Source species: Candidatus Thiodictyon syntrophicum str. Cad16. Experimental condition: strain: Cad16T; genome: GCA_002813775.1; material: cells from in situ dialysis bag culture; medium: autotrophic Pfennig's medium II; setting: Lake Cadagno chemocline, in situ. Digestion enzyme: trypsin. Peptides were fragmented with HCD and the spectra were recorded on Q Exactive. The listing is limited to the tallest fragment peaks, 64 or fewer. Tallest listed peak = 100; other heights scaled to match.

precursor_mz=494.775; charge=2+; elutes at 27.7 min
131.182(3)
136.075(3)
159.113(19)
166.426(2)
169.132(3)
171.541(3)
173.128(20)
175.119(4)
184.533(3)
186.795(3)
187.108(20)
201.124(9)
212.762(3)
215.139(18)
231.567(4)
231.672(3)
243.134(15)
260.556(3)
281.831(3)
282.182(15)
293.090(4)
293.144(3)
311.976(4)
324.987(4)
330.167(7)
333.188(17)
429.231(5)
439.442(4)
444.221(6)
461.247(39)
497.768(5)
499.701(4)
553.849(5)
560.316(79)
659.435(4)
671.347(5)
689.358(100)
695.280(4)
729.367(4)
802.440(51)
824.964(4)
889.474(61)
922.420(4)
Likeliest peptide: VSIEVQSAR
Reliability: 0.99
Mods: none | Formula: C41H73N13O15 | Theoretical neutral mass: 987.5349 Da | Cleavages seen: 7 of 8 | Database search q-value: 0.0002 | Source protein: DNA-directed RNA polymerase subunit alpha (rpoA, A0A2K8UDK4) | Residues: 184-192 | Species: Candidatus Thiodictyon | Precursor neutral mass: 987.535 Da | Order taken from the database: S7-A8
Ions assigned: {"159.113": "a2", "173.128": "int(SI-CO)", "175.119": "y1", "187.108": "b2", "201.124": "int(SI)", "215.139": "int(IE-CO)", "243.134": "int(IE)", "282.182": "b3-H2O", "330.167": "int(SIE)", "333.188": "y3", "429.231": "b4", "444.221": "y4-NH3", "461.247": "y4", "560.316": "y5", "671.347": "y6-H2O", "689.358": "y6", "802.440": "y7", "889.474": "y8"}